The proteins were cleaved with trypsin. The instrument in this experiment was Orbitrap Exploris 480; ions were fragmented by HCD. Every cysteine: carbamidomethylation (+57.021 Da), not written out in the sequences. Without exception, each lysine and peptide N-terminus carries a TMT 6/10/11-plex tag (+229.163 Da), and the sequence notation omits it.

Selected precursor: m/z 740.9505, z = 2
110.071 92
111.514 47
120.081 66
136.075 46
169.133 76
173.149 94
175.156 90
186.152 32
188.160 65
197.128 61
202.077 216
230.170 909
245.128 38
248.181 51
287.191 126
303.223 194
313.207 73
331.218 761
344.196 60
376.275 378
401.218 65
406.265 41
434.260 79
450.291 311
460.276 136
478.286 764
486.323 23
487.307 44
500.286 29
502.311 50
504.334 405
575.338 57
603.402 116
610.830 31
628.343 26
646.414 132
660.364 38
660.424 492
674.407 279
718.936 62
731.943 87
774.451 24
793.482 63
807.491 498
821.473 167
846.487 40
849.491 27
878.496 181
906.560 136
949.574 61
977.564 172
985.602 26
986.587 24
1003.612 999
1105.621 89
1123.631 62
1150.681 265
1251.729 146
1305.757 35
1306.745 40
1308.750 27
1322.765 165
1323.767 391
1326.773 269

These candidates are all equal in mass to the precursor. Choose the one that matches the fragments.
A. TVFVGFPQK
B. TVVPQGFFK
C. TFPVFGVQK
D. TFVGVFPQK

C, TFPVFGVQK. Looking at matched b and y ions, we get 6 for A, 4 for B, 17 for C and 9 for D.

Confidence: firm, 99%
Peak assignments:
y1+	376.275
y2+	504.334
y3+	603.402
y4+	660.424
y5+	807.491
y6+	906.560
y7+	1003.612
y7++	502.311
y8+	1150.681
b1+	331.218
b2+	478.286
b3+	575.338
b4+	674.407
b5+	821.473
b6+	878.496
b7+	977.564
b8+	1105.621
y2-H2O+	486.323
y2-NH3+	487.307
y7-NH3+	986.587
b2-H2O+	460.276
a1+	303.223
a2+	450.291
a4+	646.414
a5+	793.482
a7+	949.574
prec-H2O++	731.943
int(PV-CO)	169.133
int(PV)	197.128
int(FP)	245.128
int(FPV)	344.196
int(PVFG)	401.218
int(PVFGV)	500.286
int(PVFGVQ)	628.343
Imm-F	120.081
cleaved tag	230.170